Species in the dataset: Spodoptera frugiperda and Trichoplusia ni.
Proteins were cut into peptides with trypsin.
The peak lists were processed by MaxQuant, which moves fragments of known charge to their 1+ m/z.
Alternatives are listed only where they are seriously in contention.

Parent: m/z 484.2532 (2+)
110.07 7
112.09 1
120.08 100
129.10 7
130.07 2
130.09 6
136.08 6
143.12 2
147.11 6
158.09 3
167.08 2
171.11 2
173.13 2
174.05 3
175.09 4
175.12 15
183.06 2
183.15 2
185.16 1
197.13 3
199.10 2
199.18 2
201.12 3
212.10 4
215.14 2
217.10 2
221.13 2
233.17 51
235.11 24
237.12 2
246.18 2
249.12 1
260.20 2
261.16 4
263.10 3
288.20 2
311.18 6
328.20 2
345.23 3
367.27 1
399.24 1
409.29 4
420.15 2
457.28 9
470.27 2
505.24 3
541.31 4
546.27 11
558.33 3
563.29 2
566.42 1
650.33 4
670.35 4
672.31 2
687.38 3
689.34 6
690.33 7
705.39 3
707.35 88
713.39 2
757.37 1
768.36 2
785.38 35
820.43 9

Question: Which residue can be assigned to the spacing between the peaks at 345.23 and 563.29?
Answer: The spacing comes out at 218.06. That corresponds to tryptophan (W) with dioxidation, residue mass 218.07.

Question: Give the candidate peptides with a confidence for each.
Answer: FIGSW[Dioxidation]GLR [strong, 90%]

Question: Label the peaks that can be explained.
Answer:
R-NH3 immonium	112.09
F immonium	120.08
internal IG-CO	143.12
y1-NH3	158.09
internal IG	171.11
y1	175.12
a2	233.17
b2	261.16
y2	288.20
y3-NH3	328.20
y3	345.23
internal GSW[Dioxidation]G	420.15
y4-NH3	546.27
y4	563.29
y5	650.33
y6-H2O	689.34
y6-NH3	690.33
y6	707.35
y7	820.43

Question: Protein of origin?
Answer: FACT complex subunit SSRP1 (LOC118281790, A0A9R0E2R5, Spodoptera frugiperda), residues 55 to 62 (not unique: other genes encoding it, 2).

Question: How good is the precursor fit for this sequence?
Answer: The error is -0.5 ppm relative to the theoretical m/z of 484.2534.